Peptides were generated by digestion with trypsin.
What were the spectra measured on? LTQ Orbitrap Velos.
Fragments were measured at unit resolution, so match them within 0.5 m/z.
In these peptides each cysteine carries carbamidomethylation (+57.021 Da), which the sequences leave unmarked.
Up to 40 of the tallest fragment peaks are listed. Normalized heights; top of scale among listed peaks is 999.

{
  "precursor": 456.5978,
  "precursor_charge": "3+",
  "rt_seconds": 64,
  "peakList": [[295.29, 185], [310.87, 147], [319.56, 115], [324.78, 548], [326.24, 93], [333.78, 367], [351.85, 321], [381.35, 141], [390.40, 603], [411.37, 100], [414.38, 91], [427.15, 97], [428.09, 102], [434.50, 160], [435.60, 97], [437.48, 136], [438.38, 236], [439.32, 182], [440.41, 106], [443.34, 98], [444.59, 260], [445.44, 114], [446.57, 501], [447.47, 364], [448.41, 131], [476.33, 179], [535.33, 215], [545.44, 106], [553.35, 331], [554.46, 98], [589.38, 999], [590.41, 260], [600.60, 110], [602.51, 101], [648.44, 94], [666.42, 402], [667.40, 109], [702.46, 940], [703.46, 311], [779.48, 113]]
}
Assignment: HTVQSLIIESLK (strong, 90%)
Mods: none
Monoisotopic mass: 1366.7820 Da
Explained intensity: 65%
Cleavages seen: 4 of 11
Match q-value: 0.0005
Order not shown by the fragments: H1-S5, E9-K12
Identified fragments:
y5: 589.38
y6: 702.46
b7 2+: 390.40
b6-H2O 2+: 324.78
b6: 666.42
b6 2+: 333.78
b5: 553.35
y6 2+: 351.85
y6 isotope: 703.46
y5 isotope: 590.41
b5-H2O: 535.33
y5 2+: 295.29
y4: 476.33
b7-H2O 2+: 381.35
b7: 779.48
b6 isotope: 667.40
b11-H2O 2+: 602.51
b5 isotope: 554.46
b6-H2O: 648.44